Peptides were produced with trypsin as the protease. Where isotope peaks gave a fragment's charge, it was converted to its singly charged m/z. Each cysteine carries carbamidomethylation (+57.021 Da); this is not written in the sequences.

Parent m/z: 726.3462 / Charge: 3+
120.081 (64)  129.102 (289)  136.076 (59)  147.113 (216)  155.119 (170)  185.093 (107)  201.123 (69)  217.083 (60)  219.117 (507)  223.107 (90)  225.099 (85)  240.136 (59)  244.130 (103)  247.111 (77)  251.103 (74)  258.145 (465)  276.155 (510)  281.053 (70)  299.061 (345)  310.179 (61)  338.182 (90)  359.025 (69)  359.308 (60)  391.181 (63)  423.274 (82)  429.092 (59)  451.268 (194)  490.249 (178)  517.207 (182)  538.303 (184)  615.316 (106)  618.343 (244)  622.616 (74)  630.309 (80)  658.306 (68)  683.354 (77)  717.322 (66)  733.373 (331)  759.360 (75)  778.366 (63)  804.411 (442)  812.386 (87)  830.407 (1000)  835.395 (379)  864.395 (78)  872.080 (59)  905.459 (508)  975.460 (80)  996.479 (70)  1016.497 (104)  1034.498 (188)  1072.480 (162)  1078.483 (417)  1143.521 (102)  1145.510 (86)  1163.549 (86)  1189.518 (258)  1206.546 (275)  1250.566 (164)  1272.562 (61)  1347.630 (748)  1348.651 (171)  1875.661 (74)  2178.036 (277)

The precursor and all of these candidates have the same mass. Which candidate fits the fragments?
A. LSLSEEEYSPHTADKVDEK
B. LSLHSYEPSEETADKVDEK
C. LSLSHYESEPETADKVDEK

Answer: B
Matched b and y ions per candidate: 10 for A, 18 for B and 15 for C.

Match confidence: 0.99
Annotated peaks: 129.102 y1-H2O | 136.076 immonium Y | 147.113 y1 | 185.093 internal-PS | 201.123 b2 | 217.083 internal-SE | 223.107 internal-SY-CO | 225.099 internal-HS | 244.130 internal-DK | 251.103 internal-SY | 258.145 y2-H2O | 276.155 y2 | 338.182 internal-SLH | 391.181 y3 | 423.274 a4 | 451.268 b4 | 490.249 y4 | 517.207 internal-HSYE | 538.303 b5 | 618.343 y5 | 683.354 b6-H2O | 733.373 y6 | 804.411 y7 | 812.386 b7-H2O | 830.407 b7 | 835.395 b15-H2O++ | 905.459 y8 | 996.479 b9-H2O | 1016.497 y9-H2O | 1034.498 y9 | 1143.521 b10 | 1145.510 y10-H2O | 1163.549 y10 | 1250.566 y11 | 1272.562 b11 | 1347.630 y12